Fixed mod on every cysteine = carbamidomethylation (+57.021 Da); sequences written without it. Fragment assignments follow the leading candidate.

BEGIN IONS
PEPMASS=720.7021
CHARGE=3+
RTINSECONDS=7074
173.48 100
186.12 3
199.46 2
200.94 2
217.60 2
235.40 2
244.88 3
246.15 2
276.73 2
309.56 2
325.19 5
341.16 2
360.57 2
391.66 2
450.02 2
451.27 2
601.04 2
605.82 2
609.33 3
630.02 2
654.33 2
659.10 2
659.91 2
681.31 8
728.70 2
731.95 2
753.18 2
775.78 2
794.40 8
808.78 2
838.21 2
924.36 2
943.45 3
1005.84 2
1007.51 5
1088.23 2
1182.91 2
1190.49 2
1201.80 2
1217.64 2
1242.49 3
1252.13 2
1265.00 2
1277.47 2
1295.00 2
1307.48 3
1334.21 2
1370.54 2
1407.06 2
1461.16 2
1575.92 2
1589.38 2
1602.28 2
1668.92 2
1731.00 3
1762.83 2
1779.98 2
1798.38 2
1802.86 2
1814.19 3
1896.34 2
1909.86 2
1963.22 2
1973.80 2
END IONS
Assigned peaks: 681.31 -> y5, 341.16 -> y5^2+, 794.40 -> y6, 1007.51 -> y8, 1217.64 -> y10, 609.33 -> y10^2+, 943.45 -> b9
Best candidate: IAEDPNGFVPLNVICAFQR (confidence 0.60)

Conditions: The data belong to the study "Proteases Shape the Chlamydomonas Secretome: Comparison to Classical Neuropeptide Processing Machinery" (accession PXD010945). The origin of the sample is Chlamydomonas reinhardtii. Soluble mating secretome separated by SDS-PAGE, gel slices in-gel digested with trypsin; nanoUPLC C18 reversed-phase, 3-35% acetonitrile gradient, Orbitrap Fusion DDA; Mascot search. The sample: material: soluble secretome of mating gametes; extract: SDS-PAGE gel slice, tryptic digest. Protease: trypsin. The instrument was Orbitrap Fusion, and the fragmentation method was HCD.